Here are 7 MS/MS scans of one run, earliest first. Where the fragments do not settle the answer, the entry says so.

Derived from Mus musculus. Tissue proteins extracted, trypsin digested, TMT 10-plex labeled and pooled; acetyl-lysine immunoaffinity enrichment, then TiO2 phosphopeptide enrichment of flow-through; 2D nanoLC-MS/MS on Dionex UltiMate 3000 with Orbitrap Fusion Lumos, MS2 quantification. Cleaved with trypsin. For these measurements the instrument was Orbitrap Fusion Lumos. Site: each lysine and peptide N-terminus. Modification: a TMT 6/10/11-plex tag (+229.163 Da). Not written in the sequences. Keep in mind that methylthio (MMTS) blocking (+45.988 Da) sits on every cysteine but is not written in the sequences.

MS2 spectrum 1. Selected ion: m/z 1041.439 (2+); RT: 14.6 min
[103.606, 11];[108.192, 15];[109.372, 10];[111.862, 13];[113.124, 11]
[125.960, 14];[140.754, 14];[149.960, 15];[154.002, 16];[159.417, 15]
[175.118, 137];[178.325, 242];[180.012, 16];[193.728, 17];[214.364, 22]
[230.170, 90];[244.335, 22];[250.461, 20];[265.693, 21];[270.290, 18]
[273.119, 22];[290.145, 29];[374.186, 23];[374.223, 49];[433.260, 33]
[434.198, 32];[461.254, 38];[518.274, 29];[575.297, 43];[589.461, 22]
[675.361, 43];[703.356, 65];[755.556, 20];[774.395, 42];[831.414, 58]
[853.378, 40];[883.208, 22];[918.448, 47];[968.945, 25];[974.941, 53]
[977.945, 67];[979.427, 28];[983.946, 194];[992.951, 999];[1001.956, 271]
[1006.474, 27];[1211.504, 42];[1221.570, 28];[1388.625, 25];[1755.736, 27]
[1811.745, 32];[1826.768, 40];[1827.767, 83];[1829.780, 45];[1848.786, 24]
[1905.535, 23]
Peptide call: GSSGGQAGSSGS(ph)AGQYGSDR
Chance of being right: 0.75
Also possible: GSSGGQAGSS(ph)GSAGQYGSDR, probability 0.25
Same sequence; the site is what is uncertain.
Organism: Mus musculus
Assigned peaks (first sequence): 175.118 y1 | 290.145 y2 | 434.198 y4 | 853.378 y8 | 374.223 b2 | 461.254 b3 | 518.274 b4 | 575.297 b5 | 703.356 b6 | 774.395 b7 | 831.414 b8 | 918.448 b9 | 273.119 y2-NH3 | 979.427 y10-H3PO4 | 433.260 a3 | 675.361 a6 | 230.170 tag ion

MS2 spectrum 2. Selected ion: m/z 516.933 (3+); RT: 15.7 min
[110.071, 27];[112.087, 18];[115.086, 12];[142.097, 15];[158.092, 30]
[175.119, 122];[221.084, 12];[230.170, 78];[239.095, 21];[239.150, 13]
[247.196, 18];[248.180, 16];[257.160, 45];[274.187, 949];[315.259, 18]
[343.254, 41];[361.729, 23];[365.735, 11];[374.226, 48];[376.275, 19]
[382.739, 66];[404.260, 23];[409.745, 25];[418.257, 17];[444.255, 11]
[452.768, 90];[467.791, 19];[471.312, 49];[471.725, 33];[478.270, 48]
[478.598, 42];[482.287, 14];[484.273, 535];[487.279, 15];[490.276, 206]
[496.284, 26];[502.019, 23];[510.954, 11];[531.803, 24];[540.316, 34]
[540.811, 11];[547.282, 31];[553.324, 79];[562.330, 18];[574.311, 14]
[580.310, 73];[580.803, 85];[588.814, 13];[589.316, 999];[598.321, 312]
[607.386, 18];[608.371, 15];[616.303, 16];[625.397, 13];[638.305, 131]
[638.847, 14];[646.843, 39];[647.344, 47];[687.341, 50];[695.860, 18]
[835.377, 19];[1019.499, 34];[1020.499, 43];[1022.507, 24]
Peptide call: IQHRAS(ph)SADVR
Chance of being right: 0.99
Organism: Mus musculus
Assigned peaks: 175.119 y1 | 274.187 y2 | 547.282 y5 | 343.254 b1 | 471.312 b2 | 608.371 b3 | 382.739 b4^2+ | 418.257 b5^2+ | 638.305 b9^2+ | 158.092 y1-NH3 | 257.160 y2-NH3 | 616.303 y6-H3PO4 | 687.341 y7-H3PO4 | 374.226 b4-NH3^2+ | 409.745 b5-NH3^2+ | 452.768 b6-H3PO4^2+ | 496.284 b7-H3PO4^2+ | 531.803 b8-H3PO4^2+ | 589.316 b9-H3PO4^2+ | 638.847 b10-H3PO4^2+ | 315.259 a1 | 484.273 parent-H3PO4^3+ | 110.071 imm(H) | 112.087 imm(R-NH3) | 230.170 tag ion

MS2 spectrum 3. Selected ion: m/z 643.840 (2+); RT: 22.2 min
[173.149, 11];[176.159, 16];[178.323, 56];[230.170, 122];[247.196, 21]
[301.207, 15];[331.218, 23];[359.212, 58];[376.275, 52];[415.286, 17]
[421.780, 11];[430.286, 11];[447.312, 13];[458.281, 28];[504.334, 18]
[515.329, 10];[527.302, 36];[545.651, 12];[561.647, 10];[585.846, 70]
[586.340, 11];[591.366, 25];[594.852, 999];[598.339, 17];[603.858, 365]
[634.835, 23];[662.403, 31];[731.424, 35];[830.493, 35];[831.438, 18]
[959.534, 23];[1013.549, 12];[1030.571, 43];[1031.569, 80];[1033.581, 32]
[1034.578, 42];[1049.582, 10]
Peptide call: EVS(ph)ASQK
Chance of being right: 0.95
Organism: Mus musculus
Assigned peaks: 376.275 y1 | 504.334 y2 | 591.366 y3 | 662.403 y4 | 359.212 b1 | 458.281 b2 | 731.424 y5-H3PO4 | 830.493 y6-H3PO4 | 527.302 b3-H3PO4 | 598.339 b4-H3PO4 | 331.218 a1 | 430.286 a2 | 594.852 parent-H3PO4^2+ | 634.835 parent-H2O^2+ | 230.170 tag ion

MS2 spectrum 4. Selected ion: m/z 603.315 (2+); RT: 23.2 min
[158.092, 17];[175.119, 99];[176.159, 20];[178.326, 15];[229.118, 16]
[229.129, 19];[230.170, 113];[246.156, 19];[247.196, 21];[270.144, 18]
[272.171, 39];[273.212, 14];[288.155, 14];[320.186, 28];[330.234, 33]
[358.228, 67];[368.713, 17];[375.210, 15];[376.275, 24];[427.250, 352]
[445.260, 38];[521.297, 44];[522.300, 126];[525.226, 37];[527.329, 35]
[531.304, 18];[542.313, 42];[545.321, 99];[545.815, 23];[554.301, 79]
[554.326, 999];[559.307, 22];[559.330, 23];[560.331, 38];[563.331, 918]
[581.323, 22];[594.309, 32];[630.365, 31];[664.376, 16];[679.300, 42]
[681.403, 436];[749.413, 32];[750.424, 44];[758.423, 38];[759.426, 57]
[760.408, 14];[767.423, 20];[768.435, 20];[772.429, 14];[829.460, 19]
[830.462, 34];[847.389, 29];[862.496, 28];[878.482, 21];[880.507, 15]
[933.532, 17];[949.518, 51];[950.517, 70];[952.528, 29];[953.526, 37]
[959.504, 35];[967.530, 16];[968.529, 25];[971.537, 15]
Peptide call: QS(ph)PGPALAR
Chance of being right: 0.99
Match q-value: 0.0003; Organism: Mus musculus
Assigned peaks: 175.119 y1 | 246.156 y2 | 527.329 y5 | 681.403 y7 | 358.228 b1 | 525.226 b2 | 679.300 b4 | 847.389 b6 | 158.092 y1-NH3 | 229.129 y2-NH3 | 664.376 y7-NH3 | 750.424 y8-H3PO4 | 427.250 b2-H3PO4 | 581.323 b4-H3PO4 | 749.413 b6-H3PO4 | 862.496 b7-H3PO4 | 933.532 b8-H3PO4 | 330.234 a1 | 554.326 parent-H3PO4^2+ | 594.309 parent-H2O^2+ | 230.170 tag ion

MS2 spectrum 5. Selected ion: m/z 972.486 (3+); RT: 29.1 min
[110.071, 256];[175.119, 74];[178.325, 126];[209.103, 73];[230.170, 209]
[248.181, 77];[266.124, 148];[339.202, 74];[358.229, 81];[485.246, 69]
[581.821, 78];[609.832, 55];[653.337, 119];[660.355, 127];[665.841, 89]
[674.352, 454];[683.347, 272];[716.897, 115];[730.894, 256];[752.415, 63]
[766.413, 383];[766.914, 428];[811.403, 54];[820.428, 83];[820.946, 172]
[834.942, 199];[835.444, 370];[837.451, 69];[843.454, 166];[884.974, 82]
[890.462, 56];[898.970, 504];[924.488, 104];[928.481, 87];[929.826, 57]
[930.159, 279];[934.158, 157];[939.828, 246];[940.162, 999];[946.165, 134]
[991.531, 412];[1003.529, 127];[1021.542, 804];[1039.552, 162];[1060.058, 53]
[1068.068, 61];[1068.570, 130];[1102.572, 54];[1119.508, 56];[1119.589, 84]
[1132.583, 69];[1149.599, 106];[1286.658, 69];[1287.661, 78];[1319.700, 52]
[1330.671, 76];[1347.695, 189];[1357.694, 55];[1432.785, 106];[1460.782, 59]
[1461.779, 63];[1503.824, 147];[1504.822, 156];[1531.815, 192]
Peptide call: QGHREPVQGEIAHQPLQPTGPS(ph)SR
Chance of being right: 0.50
Also possible: QGHREPVQGEIAHQPLQPTGPSS(ph)R, probability 0.45
Same sequence; the site is what is uncertain.
Organism: Mus musculus
Assigned peaks (first sequence): 175.119 y1 | 358.229 b1 | 837.451 b5 | 609.832 b9^2+ | 1347.695 b10 | 674.352 b10^2+ | 1460.782 b11 | 730.894 b11^2+ | 1531.815 b12 | 766.413 b12^2+ | 834.942 b13^2+ | 898.970 b14^2+ | 1068.068 b17^2+ | 485.246 y5-H3PO4 | 683.347 y7-H3PO4 | 811.403 y8-H3PO4 | 924.488 y9-H3PO4 | 1021.542 y10-H3PO4 | 1149.599 y11-H3PO4 | 1286.658 y12-H3PO4 | 1357.694 y13-H3PO4 | 820.428 b5-NH3 | 1330.671 b10-NH3 | 665.841 b10-NH3^2+ | 890.462 b14-NH3^2+ | 1319.700 a10 | 1432.785 a11 | 1503.824 a12 | 939.828 parent-H3PO4^3+ | 209.103 internal-AH | 266.124 internal-HQ | 339.202 internal-QPL | 110.071 imm(H) | 230.170 tag ion | 766.914 b12^2+ 13C | 835.444 b13^2+ 13C | 1068.570 b17^2+ 13C | 1287.661 y12-H3PO4 13C | 1461.779 b11 13C | 1504.822 a12 13C

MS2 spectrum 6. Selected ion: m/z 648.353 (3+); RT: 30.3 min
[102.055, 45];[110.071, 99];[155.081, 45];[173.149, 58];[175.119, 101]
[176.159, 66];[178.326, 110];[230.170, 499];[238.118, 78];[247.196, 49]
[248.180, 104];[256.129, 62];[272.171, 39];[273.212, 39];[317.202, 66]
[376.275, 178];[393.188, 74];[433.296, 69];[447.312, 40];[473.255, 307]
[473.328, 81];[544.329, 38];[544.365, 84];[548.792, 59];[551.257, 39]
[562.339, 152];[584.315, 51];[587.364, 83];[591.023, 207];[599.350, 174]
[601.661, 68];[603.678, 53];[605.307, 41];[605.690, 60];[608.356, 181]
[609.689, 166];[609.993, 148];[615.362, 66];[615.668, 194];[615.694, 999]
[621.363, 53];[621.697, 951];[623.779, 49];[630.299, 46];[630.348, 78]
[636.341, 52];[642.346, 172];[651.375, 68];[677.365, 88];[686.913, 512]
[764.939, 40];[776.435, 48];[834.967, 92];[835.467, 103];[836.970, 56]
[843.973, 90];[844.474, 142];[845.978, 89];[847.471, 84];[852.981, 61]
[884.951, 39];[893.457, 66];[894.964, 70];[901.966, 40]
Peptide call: SSS(ph)PAKAVDEGK
Chance of being right: 0.90
Also possible: SS(ph)SPAKAVDEGK, probability 0.10
Same sequence; the site is what is uncertain.
Organism: Mus musculus
Assigned peaks (first sequence): 376.275 y1 | 433.296 y2 | 562.339 y3 | 677.365 y4 | 776.435 y5 | 847.471 y6 | 686.913 y9^2+ | 317.202 b1 | 548.792 b6^2+ | 584.315 b7^2+ | 544.329 y3-H2O | 764.939 y11-H3PO4^2+ | 473.255 b3-H3PO4 | 615.694 parent-H3PO4^3+ | 642.346 parent-H2O^3+ | 102.055 imm(E) | 230.170 tag ion

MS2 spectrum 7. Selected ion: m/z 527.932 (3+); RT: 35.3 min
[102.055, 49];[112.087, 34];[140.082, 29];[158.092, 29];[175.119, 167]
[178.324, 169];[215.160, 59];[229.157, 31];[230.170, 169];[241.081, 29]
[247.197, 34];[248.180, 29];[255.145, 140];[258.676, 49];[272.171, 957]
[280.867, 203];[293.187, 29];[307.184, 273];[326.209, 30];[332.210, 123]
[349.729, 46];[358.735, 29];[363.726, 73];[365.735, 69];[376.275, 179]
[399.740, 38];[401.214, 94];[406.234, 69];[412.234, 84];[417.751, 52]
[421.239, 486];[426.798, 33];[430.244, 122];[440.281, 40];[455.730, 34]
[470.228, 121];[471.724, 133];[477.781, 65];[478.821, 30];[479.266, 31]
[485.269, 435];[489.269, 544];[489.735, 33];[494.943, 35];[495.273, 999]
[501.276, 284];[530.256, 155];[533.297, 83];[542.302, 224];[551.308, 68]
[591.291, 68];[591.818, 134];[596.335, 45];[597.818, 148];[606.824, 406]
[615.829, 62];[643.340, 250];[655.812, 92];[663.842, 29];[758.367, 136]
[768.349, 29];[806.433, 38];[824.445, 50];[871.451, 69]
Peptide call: RASS(ph)LDLEEPR
Chance of being right: 0.70
Also possible: RAS(ph)SLDLEEPR, probability 0.25
Same sequence; the site is what is uncertain.
Organism: Mus musculus
Assigned peaks (first sequence): 175.119 y1 | 272.171 y2 | 401.214 y3 | 530.256 y4 | 643.340 y5 | 758.367 y6 | 871.451 y7 | 229.157 b2^2+ | 470.228 b6^2+ | 591.291 b8^2+ | 655.812 b9^2+ | 158.092 y1-NH3 | 255.145 y2-NH3 | 440.281 b2-NH3 | 307.184 b4-H3PO4^2+ | 363.726 b5-H3PO4^2+ | 421.239 b6-H3PO4^2+ | 477.781 b7-H3PO4^2+ | 542.302 b8-H3PO4^2+ | 606.824 b9-H3PO4^2+ | 495.273 parent-H3PO4^3+ | 102.055 imm(E) | 112.087 imm(R-NH3) | 230.170 tag ion